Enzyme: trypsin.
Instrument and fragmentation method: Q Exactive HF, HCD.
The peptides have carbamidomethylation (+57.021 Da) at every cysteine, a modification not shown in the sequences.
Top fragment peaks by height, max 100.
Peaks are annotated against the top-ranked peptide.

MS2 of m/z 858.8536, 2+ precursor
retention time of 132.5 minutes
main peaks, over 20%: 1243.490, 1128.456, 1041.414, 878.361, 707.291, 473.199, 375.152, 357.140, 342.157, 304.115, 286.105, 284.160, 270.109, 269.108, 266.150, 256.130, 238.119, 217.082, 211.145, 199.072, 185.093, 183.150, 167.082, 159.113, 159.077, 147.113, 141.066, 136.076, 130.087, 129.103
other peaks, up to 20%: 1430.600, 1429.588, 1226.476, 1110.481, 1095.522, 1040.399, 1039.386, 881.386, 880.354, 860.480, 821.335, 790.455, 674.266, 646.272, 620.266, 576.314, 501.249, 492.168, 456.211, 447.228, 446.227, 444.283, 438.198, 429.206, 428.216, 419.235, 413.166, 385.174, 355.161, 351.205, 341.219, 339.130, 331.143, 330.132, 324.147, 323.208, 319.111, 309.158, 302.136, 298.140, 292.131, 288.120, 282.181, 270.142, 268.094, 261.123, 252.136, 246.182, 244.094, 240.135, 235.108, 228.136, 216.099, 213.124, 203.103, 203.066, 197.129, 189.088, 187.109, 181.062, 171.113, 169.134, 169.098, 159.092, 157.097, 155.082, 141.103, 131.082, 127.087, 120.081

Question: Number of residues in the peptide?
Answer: 15 residues in total.

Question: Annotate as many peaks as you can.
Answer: 342.157 [y(2)]; 136.076 [Y immonium]; 357.140 [b(4)-18]; 159.077 [b(2)]; 1243.490 [y(10)]; 878.361 [y(7)]; 270.109 [b(3)-18]; 141.066 [b(2)-18]; 473.199 [y(3)]; 1041.414 [y(8)]; 286.105 [int SES-18]; 304.115 [int SES]; 707.291 [y(5)]; 375.152 [b(4)]; 1128.456 [y(9)]; 324.147 [y(2)-18]; 120.081 [F immonium]; 131.082 [a(2)]; 159.092 [W immonium]; 288.120 [b(3)]; 456.211 [b(5)-18]; 620.266 [y(4)]; 302.136 [int SVD]; 1430.600 [y(12)+i]; 821.335 [y(6)]; 1429.588 [y(12)]

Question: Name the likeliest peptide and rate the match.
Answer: ASESVDSYGNSFMHW
Chance of being right: 99%

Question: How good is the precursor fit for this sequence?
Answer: With a calculated m/z of 858.8516, the error comes to +2.4 ppm.

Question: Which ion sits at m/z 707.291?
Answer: The m/z 707.291 peak is y(5), meaning the last 5 residues (SFMHW), charge 1+.

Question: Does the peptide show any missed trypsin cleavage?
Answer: No.

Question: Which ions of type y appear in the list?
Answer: y2, y3, y4, y5, y6, y7, y8, y9, y10 and y12.